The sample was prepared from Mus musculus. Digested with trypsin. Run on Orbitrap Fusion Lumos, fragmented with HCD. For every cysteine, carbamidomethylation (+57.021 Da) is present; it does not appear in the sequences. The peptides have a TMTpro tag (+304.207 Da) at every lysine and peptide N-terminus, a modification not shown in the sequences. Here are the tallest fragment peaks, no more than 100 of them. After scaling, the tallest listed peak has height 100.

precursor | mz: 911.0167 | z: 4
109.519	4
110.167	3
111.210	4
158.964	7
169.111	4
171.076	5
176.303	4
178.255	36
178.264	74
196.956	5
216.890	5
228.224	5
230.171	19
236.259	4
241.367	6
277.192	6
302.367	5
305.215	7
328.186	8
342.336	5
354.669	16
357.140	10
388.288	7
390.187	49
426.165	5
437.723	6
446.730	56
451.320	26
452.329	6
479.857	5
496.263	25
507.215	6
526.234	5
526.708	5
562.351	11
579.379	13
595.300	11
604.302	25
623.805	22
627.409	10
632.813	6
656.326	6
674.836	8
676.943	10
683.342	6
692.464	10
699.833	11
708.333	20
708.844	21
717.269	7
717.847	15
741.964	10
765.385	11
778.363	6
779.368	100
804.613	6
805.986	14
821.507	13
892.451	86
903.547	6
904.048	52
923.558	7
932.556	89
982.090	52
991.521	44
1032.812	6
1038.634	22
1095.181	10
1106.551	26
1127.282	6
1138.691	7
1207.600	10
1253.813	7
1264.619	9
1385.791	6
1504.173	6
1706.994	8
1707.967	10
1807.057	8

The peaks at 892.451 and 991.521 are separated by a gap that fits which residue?
The residue matching the gap of 99.070 is valine (V), residue mass 99.068.

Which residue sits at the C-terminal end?
Lysine, written K.

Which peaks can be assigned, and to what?
- 451.320: y1 +K
- 579.379: y2 +Q
- 692.464: y3 +L
- 821.507: y4 +E
- 1253.813: y5 +K
- 627.409: y5²⁺
- 676.943: y6²⁺ +V
- 805.986: y8²⁺ +EE
- 904.048: y10²⁺ +PV
- 932.556: y11²⁺ +G
- 982.090: y12²⁺ +V
- 1038.634: y13²⁺ +L
- 1095.181: y14²⁺ +L
- 1138.691: y15²⁺ +S
- 708.333: b4
- 779.368: b5 +A
- 892.451: b6 +I
- 991.521: b7 +V
- 1106.551: b8 +D
- 1207.600: b9 +T
- 1264.619: b10 +G
- 562.351: y2-NH3
- 923.558: y11-H2O²⁺
- 328.186: int(IVD)
- 305.215: whole tag

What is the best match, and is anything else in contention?
GGCEAIVDTGTSLLVGPVEEVKELQK, very strong

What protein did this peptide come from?
Cathepsin D (Ctsd, P18242), residues 286 to 311; the same sequence is also encoded elsewhere (other genes: 1).

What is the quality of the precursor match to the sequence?
With a calculated m/z of 911.0127, the error comes to +4.4 ppm.

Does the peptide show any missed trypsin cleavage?
Missed after K22; count 1.